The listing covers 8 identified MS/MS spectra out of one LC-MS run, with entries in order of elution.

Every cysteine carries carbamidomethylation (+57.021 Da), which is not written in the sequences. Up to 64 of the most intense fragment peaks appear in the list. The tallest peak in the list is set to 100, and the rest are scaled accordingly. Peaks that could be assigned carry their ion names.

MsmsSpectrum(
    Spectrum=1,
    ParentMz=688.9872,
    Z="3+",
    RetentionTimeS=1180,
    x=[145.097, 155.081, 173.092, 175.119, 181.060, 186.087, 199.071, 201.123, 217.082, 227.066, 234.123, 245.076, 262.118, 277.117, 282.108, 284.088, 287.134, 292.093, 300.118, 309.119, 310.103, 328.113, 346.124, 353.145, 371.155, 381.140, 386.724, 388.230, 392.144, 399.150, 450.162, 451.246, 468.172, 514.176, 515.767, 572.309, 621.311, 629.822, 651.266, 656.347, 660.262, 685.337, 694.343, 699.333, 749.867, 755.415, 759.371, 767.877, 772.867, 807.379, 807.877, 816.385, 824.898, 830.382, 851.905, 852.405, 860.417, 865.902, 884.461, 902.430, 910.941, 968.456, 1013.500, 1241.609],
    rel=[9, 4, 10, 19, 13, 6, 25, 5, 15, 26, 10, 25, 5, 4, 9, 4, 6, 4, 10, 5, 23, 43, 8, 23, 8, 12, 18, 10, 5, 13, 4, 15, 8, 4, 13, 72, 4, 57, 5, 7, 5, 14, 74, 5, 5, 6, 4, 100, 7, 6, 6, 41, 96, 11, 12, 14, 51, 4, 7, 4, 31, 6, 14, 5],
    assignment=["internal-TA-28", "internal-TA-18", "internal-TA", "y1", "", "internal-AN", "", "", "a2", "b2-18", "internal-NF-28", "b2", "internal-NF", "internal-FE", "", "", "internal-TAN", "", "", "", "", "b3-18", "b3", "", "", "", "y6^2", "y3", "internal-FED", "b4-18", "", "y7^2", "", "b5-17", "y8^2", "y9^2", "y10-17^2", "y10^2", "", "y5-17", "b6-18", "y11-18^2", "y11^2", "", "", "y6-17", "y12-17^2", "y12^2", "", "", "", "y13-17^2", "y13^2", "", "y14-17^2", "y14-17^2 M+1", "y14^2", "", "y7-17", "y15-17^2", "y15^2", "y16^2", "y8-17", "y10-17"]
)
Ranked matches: {"EDTANFEDIEEVRENVR": "confident, 99%"}
Mods: none
Cleavages seen: 13 of 16
Taxon: Coprothermobacter proteolyticus
Order not fixed by the main ion series: V12-E14, N15-V16

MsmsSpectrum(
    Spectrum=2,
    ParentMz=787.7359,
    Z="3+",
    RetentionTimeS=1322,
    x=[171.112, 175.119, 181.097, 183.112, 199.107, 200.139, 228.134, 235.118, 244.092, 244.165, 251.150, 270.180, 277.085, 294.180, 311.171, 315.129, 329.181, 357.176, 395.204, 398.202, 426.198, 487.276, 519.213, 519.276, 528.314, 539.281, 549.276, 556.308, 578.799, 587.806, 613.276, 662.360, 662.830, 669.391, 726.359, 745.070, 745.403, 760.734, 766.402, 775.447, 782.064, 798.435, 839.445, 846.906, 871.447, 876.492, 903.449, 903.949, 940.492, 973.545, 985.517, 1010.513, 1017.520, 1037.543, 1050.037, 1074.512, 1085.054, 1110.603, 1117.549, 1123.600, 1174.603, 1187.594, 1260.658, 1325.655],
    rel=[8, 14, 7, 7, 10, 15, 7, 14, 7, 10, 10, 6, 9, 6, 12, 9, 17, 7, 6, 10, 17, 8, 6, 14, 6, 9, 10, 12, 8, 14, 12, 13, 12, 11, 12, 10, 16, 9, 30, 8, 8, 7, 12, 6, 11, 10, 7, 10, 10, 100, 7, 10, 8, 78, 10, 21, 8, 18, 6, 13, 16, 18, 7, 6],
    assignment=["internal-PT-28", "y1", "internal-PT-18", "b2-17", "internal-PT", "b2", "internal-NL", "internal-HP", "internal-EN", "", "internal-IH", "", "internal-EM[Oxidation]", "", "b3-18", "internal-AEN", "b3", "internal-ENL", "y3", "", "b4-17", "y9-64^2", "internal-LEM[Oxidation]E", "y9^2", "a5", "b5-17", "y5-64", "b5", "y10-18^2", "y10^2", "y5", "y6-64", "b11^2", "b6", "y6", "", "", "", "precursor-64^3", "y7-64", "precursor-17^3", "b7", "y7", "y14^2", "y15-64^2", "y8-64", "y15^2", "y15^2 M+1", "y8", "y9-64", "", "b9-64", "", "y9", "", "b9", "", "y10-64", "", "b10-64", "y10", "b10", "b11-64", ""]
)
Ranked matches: {"KAENLLEM[Oxidation]EIHPTIIAM[Oxidation]GYR": "confident, 99%"}
Mods: oxidation on M8 and oxidation on M17
Cleavages seen: 14 of 19
Taxon: Methanothermobacter thermautotrophicus
Order not fixed by the main ion series: K1-A2, N4-L5, M8-E9, A16-M17, G18-Y19

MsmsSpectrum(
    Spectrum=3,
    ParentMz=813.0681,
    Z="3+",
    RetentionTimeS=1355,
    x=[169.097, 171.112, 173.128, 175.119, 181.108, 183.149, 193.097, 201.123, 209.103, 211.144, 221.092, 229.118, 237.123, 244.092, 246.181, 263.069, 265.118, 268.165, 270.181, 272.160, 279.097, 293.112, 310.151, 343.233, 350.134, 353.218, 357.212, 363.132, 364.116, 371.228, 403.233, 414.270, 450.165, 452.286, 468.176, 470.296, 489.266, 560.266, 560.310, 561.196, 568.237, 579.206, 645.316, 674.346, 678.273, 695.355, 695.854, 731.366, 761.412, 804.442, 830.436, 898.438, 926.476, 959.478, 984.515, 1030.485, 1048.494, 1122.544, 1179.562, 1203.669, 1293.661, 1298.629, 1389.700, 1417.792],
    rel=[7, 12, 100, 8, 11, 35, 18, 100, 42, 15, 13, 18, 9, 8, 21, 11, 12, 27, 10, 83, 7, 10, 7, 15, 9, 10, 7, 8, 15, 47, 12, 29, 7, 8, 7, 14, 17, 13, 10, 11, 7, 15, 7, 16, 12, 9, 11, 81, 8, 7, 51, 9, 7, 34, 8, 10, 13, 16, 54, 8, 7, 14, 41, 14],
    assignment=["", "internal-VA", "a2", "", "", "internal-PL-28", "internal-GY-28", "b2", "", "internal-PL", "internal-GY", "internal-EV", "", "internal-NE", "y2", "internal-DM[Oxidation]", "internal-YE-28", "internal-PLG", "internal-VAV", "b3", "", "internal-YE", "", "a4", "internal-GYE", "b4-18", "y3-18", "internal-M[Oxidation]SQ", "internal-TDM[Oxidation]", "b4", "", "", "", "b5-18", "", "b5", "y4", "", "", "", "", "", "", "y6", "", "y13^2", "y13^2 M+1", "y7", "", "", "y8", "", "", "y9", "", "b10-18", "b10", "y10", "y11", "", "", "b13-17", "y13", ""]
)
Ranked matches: {"TVAVVTDM[Oxidation]SQPLGYEVGNANEVK": "confident, 99%"}
Mods: oxidation on M8
Cleavages seen: 13 of 22
Taxon: Acetivibrio thermocellus
Order not fixed by the main ion series: T1-V2, T6-Q10, P11-L12, N18-A19, N20-E21, V22-K23

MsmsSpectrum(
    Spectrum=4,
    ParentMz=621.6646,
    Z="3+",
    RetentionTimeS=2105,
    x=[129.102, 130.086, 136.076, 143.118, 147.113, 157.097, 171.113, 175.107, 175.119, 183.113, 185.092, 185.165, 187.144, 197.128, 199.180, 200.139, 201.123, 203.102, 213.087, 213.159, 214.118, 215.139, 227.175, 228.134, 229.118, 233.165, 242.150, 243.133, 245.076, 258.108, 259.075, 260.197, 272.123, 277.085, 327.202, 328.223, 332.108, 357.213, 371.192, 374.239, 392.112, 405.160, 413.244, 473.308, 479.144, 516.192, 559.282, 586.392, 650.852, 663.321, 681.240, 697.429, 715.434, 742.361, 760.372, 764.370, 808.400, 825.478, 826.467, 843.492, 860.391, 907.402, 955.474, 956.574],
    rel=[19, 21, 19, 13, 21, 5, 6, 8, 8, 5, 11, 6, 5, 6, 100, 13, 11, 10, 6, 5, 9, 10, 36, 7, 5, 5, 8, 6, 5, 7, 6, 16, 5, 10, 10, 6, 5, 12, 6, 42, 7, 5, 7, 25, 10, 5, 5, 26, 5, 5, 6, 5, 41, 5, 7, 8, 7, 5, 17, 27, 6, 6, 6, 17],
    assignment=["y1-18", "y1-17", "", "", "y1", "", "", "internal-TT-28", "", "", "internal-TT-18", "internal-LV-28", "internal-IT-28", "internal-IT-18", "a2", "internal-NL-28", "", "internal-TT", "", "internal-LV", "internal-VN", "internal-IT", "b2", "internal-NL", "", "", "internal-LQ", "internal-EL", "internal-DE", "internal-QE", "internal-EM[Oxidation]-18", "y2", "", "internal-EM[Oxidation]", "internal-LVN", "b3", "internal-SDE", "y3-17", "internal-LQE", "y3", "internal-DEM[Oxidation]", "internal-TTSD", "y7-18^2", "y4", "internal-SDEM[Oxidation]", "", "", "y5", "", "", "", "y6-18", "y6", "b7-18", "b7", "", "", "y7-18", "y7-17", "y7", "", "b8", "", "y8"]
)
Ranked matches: {"IITTSDEM[Oxidation]LQELVNLK": "fairly confident, 95%"}
Mods: oxidation on M8
Cleavages seen: 11 of 15
Order not fixed by the main ion series: T4-E7

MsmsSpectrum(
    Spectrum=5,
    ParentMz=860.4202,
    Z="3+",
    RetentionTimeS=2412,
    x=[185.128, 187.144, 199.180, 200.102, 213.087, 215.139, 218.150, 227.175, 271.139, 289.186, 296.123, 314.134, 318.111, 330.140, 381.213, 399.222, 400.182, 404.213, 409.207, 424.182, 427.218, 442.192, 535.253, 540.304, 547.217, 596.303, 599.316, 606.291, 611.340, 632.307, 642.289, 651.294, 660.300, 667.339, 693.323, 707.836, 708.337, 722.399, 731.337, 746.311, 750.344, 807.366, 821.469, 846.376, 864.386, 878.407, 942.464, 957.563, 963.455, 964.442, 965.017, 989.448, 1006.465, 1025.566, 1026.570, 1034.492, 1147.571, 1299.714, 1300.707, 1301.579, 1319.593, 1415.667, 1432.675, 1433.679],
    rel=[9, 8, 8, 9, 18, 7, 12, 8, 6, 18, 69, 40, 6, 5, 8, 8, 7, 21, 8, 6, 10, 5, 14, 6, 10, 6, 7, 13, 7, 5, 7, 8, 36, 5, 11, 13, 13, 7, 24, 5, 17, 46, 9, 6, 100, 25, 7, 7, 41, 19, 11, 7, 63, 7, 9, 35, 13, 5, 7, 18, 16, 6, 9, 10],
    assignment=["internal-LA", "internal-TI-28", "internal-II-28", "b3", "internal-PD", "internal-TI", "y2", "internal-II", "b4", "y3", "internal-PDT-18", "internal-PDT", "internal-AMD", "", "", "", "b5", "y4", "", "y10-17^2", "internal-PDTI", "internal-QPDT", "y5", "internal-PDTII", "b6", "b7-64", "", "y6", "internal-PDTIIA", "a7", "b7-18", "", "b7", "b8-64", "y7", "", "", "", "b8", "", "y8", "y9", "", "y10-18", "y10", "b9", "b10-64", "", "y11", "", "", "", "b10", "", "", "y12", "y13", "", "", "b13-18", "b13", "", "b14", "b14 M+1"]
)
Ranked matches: {"AGAAEM[Oxidation]LAFQPDTIIAVGGGSAMDAAK": "confident, 99%"}
Mods: oxidation on M6
Cleavages seen: 21 of 26
Taxon: Acetivibrio thermocellus
Order not fixed by the main ion series: A1-A3, P11-T13, A26-K27

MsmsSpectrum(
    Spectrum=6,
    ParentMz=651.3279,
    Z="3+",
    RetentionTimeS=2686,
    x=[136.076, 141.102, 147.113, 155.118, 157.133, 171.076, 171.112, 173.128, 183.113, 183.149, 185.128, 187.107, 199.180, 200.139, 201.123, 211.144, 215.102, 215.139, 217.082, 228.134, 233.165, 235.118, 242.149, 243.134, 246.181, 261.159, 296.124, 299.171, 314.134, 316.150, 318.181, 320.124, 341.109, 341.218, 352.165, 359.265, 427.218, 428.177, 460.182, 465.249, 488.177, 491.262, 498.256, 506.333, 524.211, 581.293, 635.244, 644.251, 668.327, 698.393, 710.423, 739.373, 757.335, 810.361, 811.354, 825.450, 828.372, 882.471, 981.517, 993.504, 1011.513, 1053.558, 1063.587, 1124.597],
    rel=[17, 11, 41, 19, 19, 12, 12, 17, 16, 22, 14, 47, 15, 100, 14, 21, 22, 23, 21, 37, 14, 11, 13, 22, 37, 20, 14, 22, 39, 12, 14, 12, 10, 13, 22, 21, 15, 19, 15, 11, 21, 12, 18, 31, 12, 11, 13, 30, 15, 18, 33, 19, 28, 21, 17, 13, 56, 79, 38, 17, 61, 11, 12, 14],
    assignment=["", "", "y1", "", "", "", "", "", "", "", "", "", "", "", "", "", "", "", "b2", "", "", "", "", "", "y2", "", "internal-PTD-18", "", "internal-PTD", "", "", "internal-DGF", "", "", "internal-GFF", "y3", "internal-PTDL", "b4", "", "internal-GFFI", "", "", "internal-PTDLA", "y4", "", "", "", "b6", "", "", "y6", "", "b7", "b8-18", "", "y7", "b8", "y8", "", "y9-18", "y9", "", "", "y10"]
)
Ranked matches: {"TDNPTDLAIEGDGFFIVK": "confident, 99%"}
Mods: none
Cleavages seen: 13 of 17
Taxon: Acetivibrio thermocellus
Order not fixed by the main ion series: T1-D2, N3-P4, T5-D6, G13-F14

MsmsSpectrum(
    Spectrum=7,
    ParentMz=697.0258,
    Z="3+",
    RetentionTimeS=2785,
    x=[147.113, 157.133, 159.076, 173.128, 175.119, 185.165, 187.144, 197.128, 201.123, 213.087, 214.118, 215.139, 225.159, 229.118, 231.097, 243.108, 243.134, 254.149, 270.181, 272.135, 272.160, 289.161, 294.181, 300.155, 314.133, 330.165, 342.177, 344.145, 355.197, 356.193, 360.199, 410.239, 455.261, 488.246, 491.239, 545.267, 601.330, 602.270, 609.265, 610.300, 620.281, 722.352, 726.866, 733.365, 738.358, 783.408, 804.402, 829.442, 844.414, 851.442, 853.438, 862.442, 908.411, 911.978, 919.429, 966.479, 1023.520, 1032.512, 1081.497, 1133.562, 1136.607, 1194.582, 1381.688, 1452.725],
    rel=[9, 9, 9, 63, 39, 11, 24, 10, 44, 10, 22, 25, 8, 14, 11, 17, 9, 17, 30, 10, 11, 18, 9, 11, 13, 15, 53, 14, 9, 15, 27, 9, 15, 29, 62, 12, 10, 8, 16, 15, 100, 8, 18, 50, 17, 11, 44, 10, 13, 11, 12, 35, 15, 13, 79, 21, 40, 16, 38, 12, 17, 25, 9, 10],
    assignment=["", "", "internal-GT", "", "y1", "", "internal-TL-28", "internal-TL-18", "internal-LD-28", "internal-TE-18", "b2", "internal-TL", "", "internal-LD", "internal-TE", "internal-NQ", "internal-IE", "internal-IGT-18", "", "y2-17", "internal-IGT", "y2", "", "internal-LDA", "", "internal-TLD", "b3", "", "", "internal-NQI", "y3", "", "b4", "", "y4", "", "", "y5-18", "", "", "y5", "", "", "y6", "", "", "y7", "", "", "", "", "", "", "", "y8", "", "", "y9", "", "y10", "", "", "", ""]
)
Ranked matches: {"VNQIGTLTETLDAIEMANR": "confident, 99%"}
Mods: none
Cleavages seen: 13 of 18
Taxon: Acetivibrio thermocellus
Order not fixed by the main ion series: V1-N2, G5-E9

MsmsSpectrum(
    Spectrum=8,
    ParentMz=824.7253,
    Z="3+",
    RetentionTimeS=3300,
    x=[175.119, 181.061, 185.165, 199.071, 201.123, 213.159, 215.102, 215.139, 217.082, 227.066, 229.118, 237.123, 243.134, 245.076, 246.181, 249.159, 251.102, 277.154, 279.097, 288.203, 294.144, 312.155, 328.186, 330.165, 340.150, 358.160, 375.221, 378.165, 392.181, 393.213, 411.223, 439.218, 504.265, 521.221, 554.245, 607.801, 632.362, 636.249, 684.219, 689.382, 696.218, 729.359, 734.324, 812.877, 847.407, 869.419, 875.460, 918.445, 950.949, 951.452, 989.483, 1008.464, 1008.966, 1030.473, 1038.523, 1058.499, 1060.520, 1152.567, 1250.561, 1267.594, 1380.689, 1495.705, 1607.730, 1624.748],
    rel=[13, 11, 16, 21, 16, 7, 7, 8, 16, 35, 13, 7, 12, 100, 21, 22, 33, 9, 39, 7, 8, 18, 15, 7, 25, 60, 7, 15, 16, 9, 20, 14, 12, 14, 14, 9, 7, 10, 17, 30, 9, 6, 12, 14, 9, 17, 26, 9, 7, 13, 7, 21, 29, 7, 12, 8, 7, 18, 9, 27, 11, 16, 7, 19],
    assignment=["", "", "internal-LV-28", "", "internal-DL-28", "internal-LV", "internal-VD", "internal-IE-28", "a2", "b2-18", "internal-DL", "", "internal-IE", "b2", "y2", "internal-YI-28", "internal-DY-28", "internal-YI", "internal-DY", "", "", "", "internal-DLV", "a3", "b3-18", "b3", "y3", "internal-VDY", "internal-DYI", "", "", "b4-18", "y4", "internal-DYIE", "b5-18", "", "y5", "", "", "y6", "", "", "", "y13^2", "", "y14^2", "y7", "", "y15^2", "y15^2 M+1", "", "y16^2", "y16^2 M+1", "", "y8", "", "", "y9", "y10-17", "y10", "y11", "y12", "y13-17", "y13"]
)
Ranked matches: {"EDLVDYIEDIDNYWGKEEVK": "fairly confident, 90%"}
Mods: none
Cleavages seen: 17 of 19
Order not fixed by the main ion series: E1-D2, V19-K20

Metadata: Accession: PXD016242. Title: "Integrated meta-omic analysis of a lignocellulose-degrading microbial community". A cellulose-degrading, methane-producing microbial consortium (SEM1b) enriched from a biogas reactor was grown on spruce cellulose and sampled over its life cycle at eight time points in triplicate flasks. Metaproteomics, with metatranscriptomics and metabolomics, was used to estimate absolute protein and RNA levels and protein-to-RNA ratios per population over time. The sample: organism: SEM1b microbial consortium (Ruminiclostridium thermocellum, Coprothermobacter proteolyticus, Methanothermobacter thermautotrophicus and others); material: cells from culture; medium: spruce cellulose medium; time: 18 h. Protein digestion was performed with trypsin. The instrument in this experiment was Q Exactive; ions were fragmented by HCD.